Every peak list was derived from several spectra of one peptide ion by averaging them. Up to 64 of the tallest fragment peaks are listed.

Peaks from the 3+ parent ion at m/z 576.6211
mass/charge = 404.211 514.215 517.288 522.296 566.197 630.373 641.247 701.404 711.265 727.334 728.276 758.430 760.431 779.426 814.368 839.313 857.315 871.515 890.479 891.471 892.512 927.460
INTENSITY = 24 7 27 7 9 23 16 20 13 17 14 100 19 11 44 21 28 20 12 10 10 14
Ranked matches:
1. YQSFDSEIGALIEAGK	99%
Calculated monoisotopic mass: 1726.8414 Da; Bond coverage: 8 of 15; Order not shown by the fragments: Y1-D5, E13-K16
What each peak is: 404.21 (y4); 517.29 (y5); 630.37 (y6); 641.25 (b5); 701.40 (y7); 711.27 (b6-NH3); 728.28 (b6); 758.43 (y8); 839.31 (b7-H2O); 857.32 (b7); 871.52 (y9)

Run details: Sample: Zea mays. Fragmentation was done with CID.